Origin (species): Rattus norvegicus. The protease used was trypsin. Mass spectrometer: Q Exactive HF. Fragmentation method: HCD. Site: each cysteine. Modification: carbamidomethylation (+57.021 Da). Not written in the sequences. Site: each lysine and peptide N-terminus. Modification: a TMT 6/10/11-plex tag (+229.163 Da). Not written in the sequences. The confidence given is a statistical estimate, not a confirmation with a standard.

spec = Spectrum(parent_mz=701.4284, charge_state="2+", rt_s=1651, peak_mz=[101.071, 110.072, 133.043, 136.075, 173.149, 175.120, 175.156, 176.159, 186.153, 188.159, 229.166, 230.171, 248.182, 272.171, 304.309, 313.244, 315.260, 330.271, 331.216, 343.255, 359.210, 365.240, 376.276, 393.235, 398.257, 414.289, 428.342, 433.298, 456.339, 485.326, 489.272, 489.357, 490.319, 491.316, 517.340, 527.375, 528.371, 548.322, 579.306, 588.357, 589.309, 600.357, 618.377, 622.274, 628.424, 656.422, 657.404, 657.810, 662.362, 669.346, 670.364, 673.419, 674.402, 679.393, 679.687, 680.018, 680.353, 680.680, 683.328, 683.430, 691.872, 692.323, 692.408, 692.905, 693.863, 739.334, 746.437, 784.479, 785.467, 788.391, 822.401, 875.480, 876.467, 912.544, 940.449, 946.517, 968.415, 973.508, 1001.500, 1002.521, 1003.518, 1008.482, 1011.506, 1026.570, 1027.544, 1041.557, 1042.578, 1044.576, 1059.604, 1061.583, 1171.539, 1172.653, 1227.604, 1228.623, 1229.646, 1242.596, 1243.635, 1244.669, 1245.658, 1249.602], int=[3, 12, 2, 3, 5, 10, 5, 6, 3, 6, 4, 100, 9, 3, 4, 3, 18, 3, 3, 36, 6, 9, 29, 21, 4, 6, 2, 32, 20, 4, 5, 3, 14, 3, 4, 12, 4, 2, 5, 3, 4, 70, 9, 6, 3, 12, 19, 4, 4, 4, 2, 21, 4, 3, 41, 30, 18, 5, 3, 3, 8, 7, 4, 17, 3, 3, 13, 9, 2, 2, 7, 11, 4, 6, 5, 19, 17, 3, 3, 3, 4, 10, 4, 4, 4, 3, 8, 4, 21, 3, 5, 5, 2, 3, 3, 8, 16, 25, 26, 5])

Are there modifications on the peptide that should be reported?
None to report.

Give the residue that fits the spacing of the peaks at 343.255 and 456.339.
The gap equals 113.084 and corresponds to leucine or isoleucine (L/I), which has a residue mass of 113.084.

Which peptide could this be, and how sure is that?
LLAEQQNK 0.99

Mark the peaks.
376.276	y1
490.319	y2
618.377	y3
746.437	y4
875.480	y5
946.517	y6
1059.604	y7
343.255	b1
456.339	b2
527.375	b3
656.422	b4
784.479	b5
912.544	b6
1026.570	b7
1042.578	y7-NH3
315.260	a1
428.342	a2
628.424	a4
101.071	immonium Q
230.171	cleaved tag
Likely co-fragmented peptide: YWCNDGK (2+, m/z 700.86): y2 433.298, y3 548.322, y5 822.401, b5 968.415, y6 1008.482